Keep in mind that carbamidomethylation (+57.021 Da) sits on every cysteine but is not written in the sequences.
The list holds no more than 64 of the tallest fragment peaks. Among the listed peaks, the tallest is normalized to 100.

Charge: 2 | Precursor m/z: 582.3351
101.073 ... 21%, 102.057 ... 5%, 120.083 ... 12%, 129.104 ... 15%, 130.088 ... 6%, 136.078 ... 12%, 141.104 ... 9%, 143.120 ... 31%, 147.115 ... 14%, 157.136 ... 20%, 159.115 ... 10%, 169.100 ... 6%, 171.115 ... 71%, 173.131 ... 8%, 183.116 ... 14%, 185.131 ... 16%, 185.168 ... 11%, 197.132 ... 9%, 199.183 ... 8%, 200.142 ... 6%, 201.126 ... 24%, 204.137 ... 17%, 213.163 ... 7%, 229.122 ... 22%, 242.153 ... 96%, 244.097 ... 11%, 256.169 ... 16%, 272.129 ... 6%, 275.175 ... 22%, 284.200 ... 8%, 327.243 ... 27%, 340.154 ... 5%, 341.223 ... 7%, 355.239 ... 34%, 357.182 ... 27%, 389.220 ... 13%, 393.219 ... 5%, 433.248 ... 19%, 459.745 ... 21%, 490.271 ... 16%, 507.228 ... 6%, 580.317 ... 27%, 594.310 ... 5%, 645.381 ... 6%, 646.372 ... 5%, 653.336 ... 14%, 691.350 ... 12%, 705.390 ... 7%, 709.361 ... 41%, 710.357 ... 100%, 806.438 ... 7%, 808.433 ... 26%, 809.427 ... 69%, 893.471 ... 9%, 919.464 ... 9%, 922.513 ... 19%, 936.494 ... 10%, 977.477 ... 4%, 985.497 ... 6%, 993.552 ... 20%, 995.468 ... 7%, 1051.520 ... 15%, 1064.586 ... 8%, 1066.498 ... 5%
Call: VAALVGYTNAGK, almost certain, 99%
Modified residues: none; Chemical formula: C52H86N14O16; Calculated monoisotopic mass: 1162.6346 Da; Precursor mass error: +18.1 ppm; Intensity explained: 60%; Cleavages seen: 11 of 11; Organism: Brochothrix thermosphacta; Measured neutral mass: 1162.656 Da; Order not fixed by the main ion series: none
Peak identities:
- y1, 147.115
- y2, 204.137
- y3, 275.175
- y4, 389.220
- y5, 490.271
- y6, 653.336
- y7, 710.357
- y8, 809.427
- y9, 922.513
- y10, 993.552
- y11, 1064.586
- b2, 171.115
- b3, 242.153
- b4, 355.239
- y1-18, 129.104
- y1-17, 130.088
- a2, 143.120
- a4, 327.243
- int AL-28, 157.136
- int AL, 185.131
- int LV-28, 185.168
- int LV, 213.163
- int AAL, 256.169
- int ALV, 284.200
- int ALVG, 341.223
- imm. Y, 136.078
Probable co-eluting peptide: LDQVEFGTAGK, 2+, precursor 582.81. Ions: b2 229.122, b3 357.182, y5 433.248, y6 580.317, y7 709.361, y8 808.433, y9 936.494, y10 1051.520

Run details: Proteins were subjected to digestion with trypsin. Mass spectrometer: Q Exactive HF-X. Fragmentation method: HCD.